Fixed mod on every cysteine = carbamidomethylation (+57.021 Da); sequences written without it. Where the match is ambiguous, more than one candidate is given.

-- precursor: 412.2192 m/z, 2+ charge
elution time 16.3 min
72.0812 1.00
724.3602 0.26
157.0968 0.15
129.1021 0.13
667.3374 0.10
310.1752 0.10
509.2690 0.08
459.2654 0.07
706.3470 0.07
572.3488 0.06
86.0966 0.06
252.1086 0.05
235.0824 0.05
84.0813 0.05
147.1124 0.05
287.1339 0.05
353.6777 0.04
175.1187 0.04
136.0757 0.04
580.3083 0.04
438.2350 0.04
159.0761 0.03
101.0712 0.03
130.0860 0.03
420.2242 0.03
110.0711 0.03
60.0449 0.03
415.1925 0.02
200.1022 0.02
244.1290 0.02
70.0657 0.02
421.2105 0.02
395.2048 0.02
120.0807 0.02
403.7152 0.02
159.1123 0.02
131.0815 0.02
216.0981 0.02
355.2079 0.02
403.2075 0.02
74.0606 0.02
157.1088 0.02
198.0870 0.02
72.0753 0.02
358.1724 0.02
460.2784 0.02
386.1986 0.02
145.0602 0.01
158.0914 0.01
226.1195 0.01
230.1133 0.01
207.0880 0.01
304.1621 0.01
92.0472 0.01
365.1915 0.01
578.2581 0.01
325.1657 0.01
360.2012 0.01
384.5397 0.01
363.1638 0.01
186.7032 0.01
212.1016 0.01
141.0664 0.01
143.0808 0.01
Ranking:
  VGSAAQYK: 99%
Matched intensity: 79%
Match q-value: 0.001
Precursor neutral mass: 822.424 Da
Residues whose order the peaks leave open: none
Annotation:
72.0812 1.00 <imm V>
724.3602 0.26 <y7>
157.0968 0.15 <b2>
129.1021 0.13 <a2>
667.3374 0.10 <y6>
310.1752 0.10 <y2>
509.2690 0.08 <y4>
459.2654 0.07 <?>
706.3470 0.07 <y7-H2O>
572.3488 0.06 <?>
86.0966 0.06 <?>
252.1086 0.05 <?>
235.0824 0.05 <?>
84.0813 0.05 <imm K-NH3>
147.1124 0.05 <y1>
287.1339 0.05 <internal GSAA>
353.6777 0.04 <y7-H2O++>
175.1187 0.04 <?>
136.0757 0.04 <imm Y>
580.3083 0.04 <y5>
438.2350 0.04 <y3>
159.0761 0.03 <internal SA>
101.0712 0.03 <imm Q>
130.0860 0.03 <y1-NH3>
420.2242 0.03 <y3-H2O>
110.0711 0.03 <?>
60.0449 0.03 <imm S>
415.1925 0.02 <?>
200.1022 0.02 <internal AQ>
244.1290 0.02 <b3>
70.0657 0.02 <?>
421.2105 0.02 <y3-NH3>
395.2048 0.02 <?>
120.0807 0.02 <?>
403.7152 0.02 <?>
159.1123 0.02 <?>
131.0815 0.02 <internal SA-CO>
216.0981 0.02 <internal GSA>
355.2079 0.02 <?>
403.2075 0.02 <parent-H2O++>
74.0606 0.02 <?>
157.1088 0.02 <?>
198.0870 0.02 <internal GSA-H2O>
72.0753 0.02 <?>
358.1724 0.02 <internal SAAQ>
460.2784 0.02 <?>
386.1986 0.02 <b5>
145.0602 0.01 <internal GS>
158.0914 0.01 <?>
226.1195 0.01 <b3-H2O>
230.1133 0.01 <internal SAA>
207.0880 0.01 <?>
304.1621 0.01 <?>
92.0472 0.01 <?>
365.1915 0.01 <?>
578.2581 0.01 <?>
325.1657 0.01 <y6-H2O++>
360.2012 0.01 <?>
384.5397 0.01 <?>
363.1638 0.01 <internal AQY>
186.7032 0.01 <?>
212.1016 0.01 <internal SAA-H2O>
141.0664 0.01 <internal SA-H2O>
143.0808 0.01 <internal AA>

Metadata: Conditions of this sample: organism: bacterioplankton community (unclassified bacteria); material: seawater, 0.2-3 µm filter fraction (free-living bacteria); setting: coastal North Sea, 1 m depth, spring phytoplankton bloom; time: sampling day 7; time of day: 9 pm (late); fraction: gel slice 19. Proteins were subjected to digestion with trypsin. Fragmentation by HCD; spectra measured on Q Exactive.